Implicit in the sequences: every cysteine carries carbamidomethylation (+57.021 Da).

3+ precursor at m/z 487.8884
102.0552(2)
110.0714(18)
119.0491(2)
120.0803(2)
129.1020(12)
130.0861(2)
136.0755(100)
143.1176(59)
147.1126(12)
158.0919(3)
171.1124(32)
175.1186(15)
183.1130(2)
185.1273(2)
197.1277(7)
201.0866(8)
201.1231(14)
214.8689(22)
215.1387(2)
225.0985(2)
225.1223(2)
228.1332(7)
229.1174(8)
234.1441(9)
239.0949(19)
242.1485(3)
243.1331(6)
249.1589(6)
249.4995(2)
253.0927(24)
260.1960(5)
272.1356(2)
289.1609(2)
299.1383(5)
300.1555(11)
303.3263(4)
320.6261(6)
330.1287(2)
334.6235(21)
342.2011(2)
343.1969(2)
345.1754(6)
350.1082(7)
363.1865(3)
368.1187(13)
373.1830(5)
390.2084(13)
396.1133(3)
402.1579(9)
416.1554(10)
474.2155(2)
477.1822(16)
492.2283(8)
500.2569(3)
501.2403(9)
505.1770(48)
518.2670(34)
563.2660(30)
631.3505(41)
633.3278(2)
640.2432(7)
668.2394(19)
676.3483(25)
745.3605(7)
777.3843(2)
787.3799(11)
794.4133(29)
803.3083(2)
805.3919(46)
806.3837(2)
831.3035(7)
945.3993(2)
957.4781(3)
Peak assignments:
ion	m/z
y1 +R	175.1186
y2 +N	289.1609
y3 +T	390.2084
y4 +Q	518.2670
y5 +I	631.3505
y6 +Y	794.4133
y7 +Y	957.4781
b2 +HD	253.0927
b3 +D	368.1187
b4 +H	505.1770
b5 +Y	668.2394
b5^2	334.6235
b6 +Y	831.3035
b6^2	416.1554
y1-17	158.0919
y2-17	272.1356
y3-17	373.1830
y4-18	500.2569
y4-17	501.2403
y6-17	777.3843
b3-18	350.1082
a2	225.0985
a4	477.1822
a5	640.2432
a6	803.3083
int. IQ	242.1485
int. IQT	343.1969
imm(H)	110.0714
imm(Y)	136.0755
Putative IDs: {"HDDHYYIQTNR": 0.99}
Mods: none
Elemental formula: C63H88N20O21
Theoretical neutral mass: 1460.6433 Da
Precursor mass error: +0.1 ppm
Matched intensity: 52%
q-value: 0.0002
Source protein: DNA gyrase subunit B (gyrB, B9L737)
Neutral mass: 1460.643 Da
Residues the ladder does not order: H1-D2

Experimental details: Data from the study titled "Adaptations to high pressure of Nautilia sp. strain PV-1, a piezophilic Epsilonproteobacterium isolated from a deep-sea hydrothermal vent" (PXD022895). Taxonomy: Nautilia sp. PV-1. The sample: strain: PV-1; material: cells; genome: NZ_CP026530. For digestion, trypsin was used. For these measurements the instrument was Q Exactive HF.